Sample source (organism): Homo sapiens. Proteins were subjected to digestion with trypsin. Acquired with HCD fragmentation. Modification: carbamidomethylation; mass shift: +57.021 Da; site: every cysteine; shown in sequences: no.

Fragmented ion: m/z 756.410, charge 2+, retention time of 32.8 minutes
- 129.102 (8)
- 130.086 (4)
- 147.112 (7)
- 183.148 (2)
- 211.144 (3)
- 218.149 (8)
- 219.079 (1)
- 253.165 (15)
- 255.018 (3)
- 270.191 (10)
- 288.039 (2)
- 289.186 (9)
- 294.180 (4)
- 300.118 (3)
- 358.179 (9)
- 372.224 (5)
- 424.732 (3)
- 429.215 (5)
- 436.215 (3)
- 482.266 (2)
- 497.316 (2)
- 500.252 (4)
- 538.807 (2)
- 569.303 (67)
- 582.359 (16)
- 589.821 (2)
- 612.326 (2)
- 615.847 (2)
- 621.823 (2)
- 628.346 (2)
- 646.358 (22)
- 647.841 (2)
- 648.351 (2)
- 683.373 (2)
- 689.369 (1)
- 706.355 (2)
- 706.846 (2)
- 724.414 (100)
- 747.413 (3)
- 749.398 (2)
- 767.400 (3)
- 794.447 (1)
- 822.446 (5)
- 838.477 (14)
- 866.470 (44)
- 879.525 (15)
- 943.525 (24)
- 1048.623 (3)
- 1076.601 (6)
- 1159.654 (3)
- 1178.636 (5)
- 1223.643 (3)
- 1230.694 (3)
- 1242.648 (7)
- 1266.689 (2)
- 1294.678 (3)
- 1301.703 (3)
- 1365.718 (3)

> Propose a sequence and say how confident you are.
{"LRPSDPTVPLM(+15.99)AAK": 0.90}

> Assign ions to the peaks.
y1-H2O+ 129.102; y1-NH3+ 130.086; y1+ 147.112; PL-CO internal 183.148; PL internal 211.144; y2+ 218.149; M(+15.99)A internal 219.079; b2-NH3+ 253.165; b2+ 270.191; y3+ 289.186; PSD internal 300.118; PLM(+15.99) internal 358.179; y4-CH4SO+ 372.224; b8-H2O++ 424.732; PLM(+15.99)A internal 429.215; b9++ 482.266; PLM(+15.99)AA internal 500.252; b10++ 538.807; b5+ 569.303; y6-CH4SO+ 582.359; y12-CH4SO++ 589.821; b11++ 612.326; y12++ 621.823; y6+ 646.358; b12++ 647.841; b6-H2O+ 648.351; precursor-CH4SO++ 724.414; precursor-H2O++ 747.413; b7-H2O+ 749.398; b7+ 767.400; a8+ 838.477; b8+ 866.470; y9-CH4SO+ 879.525; y9+ 943.525; b10+ 1076.601; y12-CH4SO+ 1178.636; b11+ 1223.643; a12+ 1266.689; b12+ 1294.678; b13+ 1365.718

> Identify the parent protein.
Tetratricopeptide repeat protein 7A (TTC7A, Q9ULT0), residues 443 to 456.

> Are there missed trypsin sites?
Count: 0.

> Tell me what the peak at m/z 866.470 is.
It is b8+ at m/z 866.470: the first 8 residues (LRPSDPTV), charge 1+.